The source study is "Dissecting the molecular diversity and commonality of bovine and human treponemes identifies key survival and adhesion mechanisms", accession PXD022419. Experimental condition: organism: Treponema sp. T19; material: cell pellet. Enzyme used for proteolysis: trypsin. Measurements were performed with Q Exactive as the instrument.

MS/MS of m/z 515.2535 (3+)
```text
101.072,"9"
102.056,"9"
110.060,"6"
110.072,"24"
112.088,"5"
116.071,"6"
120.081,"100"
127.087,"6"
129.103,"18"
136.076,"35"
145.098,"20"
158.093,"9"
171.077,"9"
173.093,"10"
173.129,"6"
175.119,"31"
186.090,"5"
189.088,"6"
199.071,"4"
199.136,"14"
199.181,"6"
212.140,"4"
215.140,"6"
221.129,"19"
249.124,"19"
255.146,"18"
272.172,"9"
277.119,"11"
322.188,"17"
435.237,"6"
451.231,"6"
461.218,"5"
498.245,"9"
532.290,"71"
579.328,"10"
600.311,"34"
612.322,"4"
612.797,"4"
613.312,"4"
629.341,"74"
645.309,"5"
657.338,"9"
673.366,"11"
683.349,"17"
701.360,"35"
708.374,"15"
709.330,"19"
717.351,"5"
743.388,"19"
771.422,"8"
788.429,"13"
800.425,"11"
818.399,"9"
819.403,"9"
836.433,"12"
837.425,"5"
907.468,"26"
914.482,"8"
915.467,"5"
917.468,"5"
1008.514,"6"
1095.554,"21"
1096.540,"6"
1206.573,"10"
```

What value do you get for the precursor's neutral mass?
Subtract 1.00728 from the m/z and multiply the result by 3: 1542.739 Da.

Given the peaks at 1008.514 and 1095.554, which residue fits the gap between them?
Taking the difference yields 87.040, in agreement with serine (S), residue mass 87.032.

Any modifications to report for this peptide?
No, nothing to report.

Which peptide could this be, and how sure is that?
ATFESTAQEKEFR
Confidence: almost certain
Runners-up: -

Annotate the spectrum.
120.08 imm F; 175.12 y1; 907.47 y7; 1095.55 y9; 145.10 a2; 322.19 y2; 708.37 y5; 836.43 y6; 579.33 y4; 173.09 b2; 1206.57 y10-H2O; 158.09 y1-NH3; 101.07 imm Q; 819.40 y6-NH3; 102.06 imm E; 1008.51 y8; 451.23 y3; 112.09 imm R-NH3; 612.80 y10^2+